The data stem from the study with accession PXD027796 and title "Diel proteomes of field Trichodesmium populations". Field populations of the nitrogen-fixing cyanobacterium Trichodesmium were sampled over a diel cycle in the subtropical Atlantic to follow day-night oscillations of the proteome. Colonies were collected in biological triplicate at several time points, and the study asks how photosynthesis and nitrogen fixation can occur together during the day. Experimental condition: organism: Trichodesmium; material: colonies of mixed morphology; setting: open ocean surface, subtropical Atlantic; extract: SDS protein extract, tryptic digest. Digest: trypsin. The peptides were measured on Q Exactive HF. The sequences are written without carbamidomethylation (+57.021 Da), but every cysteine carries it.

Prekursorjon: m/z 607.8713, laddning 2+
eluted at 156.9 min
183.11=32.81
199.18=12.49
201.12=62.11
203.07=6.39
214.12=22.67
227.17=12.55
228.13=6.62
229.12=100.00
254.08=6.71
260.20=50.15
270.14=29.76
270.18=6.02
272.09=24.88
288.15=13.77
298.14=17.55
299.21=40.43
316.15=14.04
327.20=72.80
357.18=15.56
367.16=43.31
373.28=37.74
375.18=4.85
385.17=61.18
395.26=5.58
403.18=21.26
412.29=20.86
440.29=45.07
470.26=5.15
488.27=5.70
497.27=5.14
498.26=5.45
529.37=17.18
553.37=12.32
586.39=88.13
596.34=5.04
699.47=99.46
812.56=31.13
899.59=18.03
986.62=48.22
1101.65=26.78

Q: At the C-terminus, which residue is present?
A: Lysine (K)

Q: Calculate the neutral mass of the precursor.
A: In daltons, 1213.728, from (m/z − 1.00728) × 2.

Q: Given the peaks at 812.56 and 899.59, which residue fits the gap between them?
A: The residue matching the gap of 87.03 is serine (S), residue mass 87.03.

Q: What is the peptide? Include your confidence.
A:
* IDSSLLGGVIIK (prob. 0.99)

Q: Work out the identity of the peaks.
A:
260.20: y2
373.28: y3
529.37: y5
586.39: y6
699.47: y7
812.56: y8
899.59: y9
986.62: y10
1101.65: y11
229.12: b2
316.15: b3
403.18: b4
298.14: b3-18
385.17: b4-18
498.26: b5-18
201.12: a2
288.15: a3
375.18: a4
199.18: int(LL-28)
203.07: int(DS)
214.12: int(GGV)
227.17: int(LL)
228.13: int(LGG)
270.18: int(GVI)
327.20: int(LGGV)

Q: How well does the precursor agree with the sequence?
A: The error is -0.1 ppm, given a calculated m/z of 607.8714.